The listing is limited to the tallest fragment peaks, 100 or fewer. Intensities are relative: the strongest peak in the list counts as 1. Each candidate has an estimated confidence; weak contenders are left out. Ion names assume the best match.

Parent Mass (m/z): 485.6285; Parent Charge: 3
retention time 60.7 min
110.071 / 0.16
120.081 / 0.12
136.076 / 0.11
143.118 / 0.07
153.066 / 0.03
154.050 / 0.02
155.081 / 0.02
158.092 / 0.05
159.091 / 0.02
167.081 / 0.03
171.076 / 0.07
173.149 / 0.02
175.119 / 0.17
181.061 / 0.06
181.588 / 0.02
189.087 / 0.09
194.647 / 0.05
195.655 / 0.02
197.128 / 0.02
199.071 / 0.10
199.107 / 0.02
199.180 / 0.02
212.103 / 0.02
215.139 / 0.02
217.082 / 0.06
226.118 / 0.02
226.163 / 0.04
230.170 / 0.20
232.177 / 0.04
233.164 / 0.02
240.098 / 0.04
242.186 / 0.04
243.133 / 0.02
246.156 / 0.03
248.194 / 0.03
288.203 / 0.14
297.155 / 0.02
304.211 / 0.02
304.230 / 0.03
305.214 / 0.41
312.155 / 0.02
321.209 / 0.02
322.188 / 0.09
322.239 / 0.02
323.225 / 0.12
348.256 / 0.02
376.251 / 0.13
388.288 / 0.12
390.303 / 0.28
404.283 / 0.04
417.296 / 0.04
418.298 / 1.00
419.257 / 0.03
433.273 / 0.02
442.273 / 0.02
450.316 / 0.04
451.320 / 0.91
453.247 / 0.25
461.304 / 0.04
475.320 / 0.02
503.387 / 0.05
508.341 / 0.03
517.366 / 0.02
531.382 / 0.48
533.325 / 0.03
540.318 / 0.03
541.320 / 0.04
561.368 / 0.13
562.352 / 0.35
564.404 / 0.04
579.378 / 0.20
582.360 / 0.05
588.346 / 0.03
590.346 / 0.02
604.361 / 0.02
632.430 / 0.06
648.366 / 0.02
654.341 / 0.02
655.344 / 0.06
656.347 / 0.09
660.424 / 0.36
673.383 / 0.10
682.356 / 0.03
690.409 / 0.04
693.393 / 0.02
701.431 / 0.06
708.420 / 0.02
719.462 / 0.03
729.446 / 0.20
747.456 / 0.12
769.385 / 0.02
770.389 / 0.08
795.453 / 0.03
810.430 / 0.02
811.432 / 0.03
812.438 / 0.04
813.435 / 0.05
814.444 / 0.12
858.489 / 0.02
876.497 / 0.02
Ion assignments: y1 (451.320); y1++ (226.163); y2 (579.378); y3 (708.420); y4 (795.453); b1 (418.298); b2 (531.382); b3 (660.424); b4 (747.456); b5 (876.497); y2-H2O (561.368); y2-NH3 (562.352); y3-H2O (690.409); b4-H2O (729.446); b5-H2O (858.489); a1 (390.303); a2 (503.387); a3 (632.430); a4 (719.462); ES-CO internal (189.087); ES-H2O internal (199.071); IE-CO internal (215.139); ES internal (217.082); IE internal (243.133); intact tag (305.214)
Interpretation: [+304.2071]-IIESEQK[+304.2071] [0.95]
Calculated monoisotopic mass: 1453.8637 Da
Cleavages seen: 6 of 6
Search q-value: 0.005
Source protein: Cytospin-A (Specc1l, Q2KN98)
Position in protein: 548-554
Observed mass: 1453.864 Da
Residues whose order the peaks leave open: none

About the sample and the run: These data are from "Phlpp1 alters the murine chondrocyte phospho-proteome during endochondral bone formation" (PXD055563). This one is from Mus musculus. Conditions of this sample: material: chondrocytes; extract: total protein (unenriched); fraction: 03. For digestion, trypsin was used. The measurements were made on Orbitrap Fusion Lumos.